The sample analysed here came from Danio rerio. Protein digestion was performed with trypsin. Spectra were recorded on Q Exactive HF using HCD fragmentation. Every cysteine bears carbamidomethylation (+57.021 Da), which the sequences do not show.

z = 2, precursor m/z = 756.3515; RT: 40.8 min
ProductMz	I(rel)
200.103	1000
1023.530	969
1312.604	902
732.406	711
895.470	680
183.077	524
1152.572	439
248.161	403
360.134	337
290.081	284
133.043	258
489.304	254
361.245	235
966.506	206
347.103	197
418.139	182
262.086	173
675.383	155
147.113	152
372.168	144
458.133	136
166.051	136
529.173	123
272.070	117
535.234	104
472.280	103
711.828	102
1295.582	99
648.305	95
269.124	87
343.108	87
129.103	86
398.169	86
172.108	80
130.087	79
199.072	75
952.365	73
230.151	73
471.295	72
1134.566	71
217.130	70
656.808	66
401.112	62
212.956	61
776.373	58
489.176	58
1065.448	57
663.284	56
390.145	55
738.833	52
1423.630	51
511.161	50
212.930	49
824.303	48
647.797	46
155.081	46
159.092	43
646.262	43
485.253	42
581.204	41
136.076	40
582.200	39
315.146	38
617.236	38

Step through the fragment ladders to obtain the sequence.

Taking the precursor at m/z 756.3515 with its charge of 2+, we get a neutral mass of 1510.688 Da.

y ladder, starting at 19.018 for water plus a proton, read from the C-terminus:
y1 147.113: +128.095 = K
y2 248.161: +101.048 = T
y3 361.245: +113.084 = L/I
y4 489.304: +128.059 = Q
y5 675.383: +186.079 = W
y6 732.406: +57.023 = G
y7 895.470: +163.064 = Y
y8 966.506: +71.036 = A
y9 1023.530: +57.024 = G
y10 1152.572: +129.042 = E
y11 1312.604: +160.032 = C(+57.02)
Last y ion to whole peptide (MH+): 199.09 = possibly A + Q

b-ion series, N-terminus onward, starting at 1.007 (a proton):
b2 200.103: +199.096 = possibly A + Q
b3 360.134: +160.031 = C(+57.02)
b4 489.176: +129.042 = E
b? 617.236: +128.060 = possibly Q, or A + G

These singly charged ions give only part of the sequence: <199.096>CEGAYGWQLTK. L is written for L/I.

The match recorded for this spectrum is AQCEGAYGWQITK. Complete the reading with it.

AQ weighs 199.096, for the gap of 199.096.
The peptide's calculated mass is 1510.687 Da.

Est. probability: 99%
Assigned peaks: 200.103 is b2, 1023.530 is y9, 1312.604 is y11, 732.406 is y6, 895.470 is y7, 183.077 is b2-17, 1152.572 is y10, 248.161 is y2, 360.134 is b3, 290.081 is internal CE, 133.043 is Imm-C(cam), 489.304 is y4, 361.245 is y3, 966.506 is y8, 347.103 is internal CEG, 418.139 is internal QCE, 262.086 is internal CE-28, 675.383 is y5, 147.113 is y1, 372.168 is internal GWQ, 529.173 is b5-17, 272.070 is internal CE-18, 535.234 is internal YGWQ, 472.280 is y4-17, 711.828 is y12-18(2+), 1295.582 is y11-17, 343.108 is b3-17, 129.103 is y1-18, 172.108 is a2, 130.087 is y1-17, 230.151 is y2-18, 471.295 is y4-18, 1134.566 is y10-18, 656.808 is y11(2+), 489.176 is b4, 1423.630 is y12-17, 647.797 is y11-18(2+), 159.092 is Imm-W, 485.253 is internal GWQI, 136.076 is Imm-Y, 315.146 is internal WQ, 617.236 is b6